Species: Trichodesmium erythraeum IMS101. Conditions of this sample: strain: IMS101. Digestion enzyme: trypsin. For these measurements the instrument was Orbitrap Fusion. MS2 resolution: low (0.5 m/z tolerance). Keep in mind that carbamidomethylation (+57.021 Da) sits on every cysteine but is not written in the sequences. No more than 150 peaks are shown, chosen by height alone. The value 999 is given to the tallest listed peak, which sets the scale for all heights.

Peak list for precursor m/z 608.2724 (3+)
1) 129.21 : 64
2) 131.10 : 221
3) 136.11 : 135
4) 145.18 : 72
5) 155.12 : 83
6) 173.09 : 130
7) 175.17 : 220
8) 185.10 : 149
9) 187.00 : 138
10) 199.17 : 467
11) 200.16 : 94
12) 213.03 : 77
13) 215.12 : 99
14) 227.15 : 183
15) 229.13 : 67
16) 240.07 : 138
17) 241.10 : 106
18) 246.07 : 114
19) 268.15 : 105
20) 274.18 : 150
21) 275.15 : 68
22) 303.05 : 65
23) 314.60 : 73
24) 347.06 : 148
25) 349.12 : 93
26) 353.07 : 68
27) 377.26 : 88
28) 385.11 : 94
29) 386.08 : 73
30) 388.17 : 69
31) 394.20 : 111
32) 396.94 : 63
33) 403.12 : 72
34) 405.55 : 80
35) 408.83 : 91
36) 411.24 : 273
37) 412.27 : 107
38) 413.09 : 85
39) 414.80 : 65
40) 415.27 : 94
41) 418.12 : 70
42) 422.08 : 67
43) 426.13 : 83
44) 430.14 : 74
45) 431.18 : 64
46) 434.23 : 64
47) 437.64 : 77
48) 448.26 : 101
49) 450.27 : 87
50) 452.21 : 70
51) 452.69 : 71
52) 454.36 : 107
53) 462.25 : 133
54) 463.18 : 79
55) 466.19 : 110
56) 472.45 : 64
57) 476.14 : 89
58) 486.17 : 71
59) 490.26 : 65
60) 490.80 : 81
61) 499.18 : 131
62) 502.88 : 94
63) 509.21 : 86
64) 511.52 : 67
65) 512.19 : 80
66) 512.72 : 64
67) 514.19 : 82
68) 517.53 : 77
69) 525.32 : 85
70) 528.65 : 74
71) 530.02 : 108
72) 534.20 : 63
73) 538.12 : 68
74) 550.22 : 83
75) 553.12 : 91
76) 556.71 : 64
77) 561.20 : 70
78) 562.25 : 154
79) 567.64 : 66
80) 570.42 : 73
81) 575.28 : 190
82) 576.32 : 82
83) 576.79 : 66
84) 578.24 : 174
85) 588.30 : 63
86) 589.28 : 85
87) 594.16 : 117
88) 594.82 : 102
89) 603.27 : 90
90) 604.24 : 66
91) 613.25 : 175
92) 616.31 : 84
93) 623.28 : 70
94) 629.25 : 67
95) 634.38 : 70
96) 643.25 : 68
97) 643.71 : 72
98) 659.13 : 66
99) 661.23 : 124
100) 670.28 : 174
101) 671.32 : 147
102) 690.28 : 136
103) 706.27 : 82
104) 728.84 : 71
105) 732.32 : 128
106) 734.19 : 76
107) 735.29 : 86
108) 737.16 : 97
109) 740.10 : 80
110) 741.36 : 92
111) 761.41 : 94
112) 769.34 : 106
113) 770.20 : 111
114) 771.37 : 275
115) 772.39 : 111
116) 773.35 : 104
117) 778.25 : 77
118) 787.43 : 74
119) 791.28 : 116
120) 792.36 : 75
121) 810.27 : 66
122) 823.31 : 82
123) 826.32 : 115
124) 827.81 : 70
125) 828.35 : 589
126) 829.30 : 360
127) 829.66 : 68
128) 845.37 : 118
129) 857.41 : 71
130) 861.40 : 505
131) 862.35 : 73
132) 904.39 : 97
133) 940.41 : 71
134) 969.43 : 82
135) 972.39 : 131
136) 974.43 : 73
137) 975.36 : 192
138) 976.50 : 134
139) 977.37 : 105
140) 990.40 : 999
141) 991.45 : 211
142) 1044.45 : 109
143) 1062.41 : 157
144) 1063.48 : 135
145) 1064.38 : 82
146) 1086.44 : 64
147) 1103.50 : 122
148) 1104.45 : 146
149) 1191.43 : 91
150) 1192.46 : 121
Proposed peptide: ATLCGEESFGTGSN[Deamidated]HVR
Posterior probability: 90%
Formula: C74H115N23O29S; Precursor mass error: +0.1 ppm; Share of listed intensity explained: 23%; Stretches of unproven order: A1-T2, C4-G5, S13-N14
Peak assignments: y_1 (175.17), y_2 (274.18), y_3 (411.24), y_5 (613.25), y_6 (670.28), y_7 (771.37), y_8 (828.35), y_8^2+ (414.80), y_9 (975.36), y_10 (1062.41), y_11 (1191.43), y_12^2+ (661.23), y_14^2+ (769.34), b_2 (173.09), y_3-NH3 (394.20), y_4-NH3 (509.21), b_3-H2O (268.15), b_12-H2O (1192.46), y_3 isotope (412.27), y_7 isotope (772.39), y_8 isotope (829.30), y_9 isotope (976.50), y_10 isotope (1063.48)